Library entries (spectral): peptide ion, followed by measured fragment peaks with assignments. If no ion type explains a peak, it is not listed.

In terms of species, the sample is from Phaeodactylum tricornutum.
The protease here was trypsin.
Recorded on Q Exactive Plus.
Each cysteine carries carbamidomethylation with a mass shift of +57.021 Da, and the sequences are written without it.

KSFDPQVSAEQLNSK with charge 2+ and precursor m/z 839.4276
120.080:6 imm(F);
129.102:86 y1-H2O;
130.086:5 y1-NH3;
147.113:22 y1;
159.076:4 internal-SA;
198.124:17 b2-H2O;
199.108:13 b2-NH3;
216.134:16 b2;
226.118:28 internal-PQ;
234.145:34 y2;
242.150:5 internal-QL;
325.187:15 internal-PQV;
331.161:15 y3-NH3;
348.185:30 y3;
350.134:5 internal-SFD;
363.200:5 b3;
412.221:6 internal-PQVS;
416.177:6 internal-SAEQ;
460.218:17 b4-H2O;
461.272:8 y4;
478.230:100 b4;
572.300:7 y5-NH3;
589.329:7 y5;
600.812:15 y11^2;
703.347:6 b6;
718.375:5 y6;
802.410:17 b7;
830.925:7 precursor-NH3^2;
876.447:33 y8;
975.511:16 y9;
1183.594:18 y11-NH3;
1200.623:84 y11;
1217.568:9 b11;
1315.660:6 y12;
1462.711:6 y13
Confidence: 0.99

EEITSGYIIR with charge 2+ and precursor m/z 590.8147
84.045:9 imm(E-H2O);
86.097:100 imm(L/I);
102.055:6 a1;
136.075:23 imm(Y);
158.092:3 y1-NH3;
171.076:4 internal-TS-H2O;
175.118:22 y1;
187.143:3 internal-IT-CO;
189.087:3 internal-TS;
197.128:3 internal-IT-H2O;
215.138:4 internal-IT;
231.096:7 a2;
241.081:5 b2-H2O;
259.091:10 b2;
288.202:3 y2;
621.370:7 y5;
708.401:11 y6;
809.448:14 y7;
922.536:4 y8
Confidence: 0.99

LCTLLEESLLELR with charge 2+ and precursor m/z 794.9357
173.128:23 internal-SL-CO;
175.119:36 y1;
183.113:10 internal-SL-H2O;
187.144:11 internal-TL-CO;
197.128:15 internal-TL-H2O;
199.180:12 internal-LL-CO;
201.123:27 internal-SL;
215.138:19 internal-TL;
227.176:9 internal-LL;
243.132:12 internal-LE;
246.128:14 a2;
274.122:41 b2;
288.202:35 y2;
357.158:38 b3-H2O;
375.169:43 b3;
417.246:13 y3;
470.243:11 b4-H2O;
488.256:11 b4;
530.330:11 y4;
643.413:7 y5;
730.446:34 y6;
859.488:49 y7;
970.521:11 y8-H2O;
988.529:100 y8;
1101.615:79 y9;
1214.696:36 y10;
1315.747:67 y11
Confidence: 0.99

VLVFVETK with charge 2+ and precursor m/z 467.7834
72.081:100 imm(V);
74.061:2 imm(T);
84.045:2 imm(E-H2O);
84.081:6 imm(K-NH3);
86.097:100 imm(L/I);
102.055:2 imm(E);
120.081:21 imm(F);
129.102:11 y1-H2O;
130.086:4 y1-NH3;
147.112:9 y1;
185.164:85 a2;
201.122:2 internal-VE-CO;
213.159:42 b2;
219.148:16 internal-VF-CO;
229.117:5 internal-VE;
230.149:6 y2-H2O;
247.143:26 internal-VF;
248.160:28 y2;
312.153:1 internal-VET-H2O;
312.226:2 b3;
330.165:3 internal-VET;
346.211:7 internal-VFV;
359.191:18 y3-H2O;
360.229:2 internal-LVF;
376.185:5 internal-FVE;
377.201:11 y3;
475.254:3 internal-VFVE;
476.269:14 y4;
477.231:2 internal-FVET;
623.338:21 y5;
722.404:21 y6;
835.486:4 y7
Confidence: 0.99

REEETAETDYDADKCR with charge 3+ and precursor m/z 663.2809
175.118:23 y1;
325.158:42 y5^2;
335.152:32 y2;
463.246:46 y3;
544.234:46 b4;
572.238:29 y9^2;
645.291:31 b5;
649.305:95 y5;
764.340:94 y6;
845.359:58 b7;
927.405:37 y7;
1042.423:33 y8;
1061.443:100 b9
Confidence: 0.99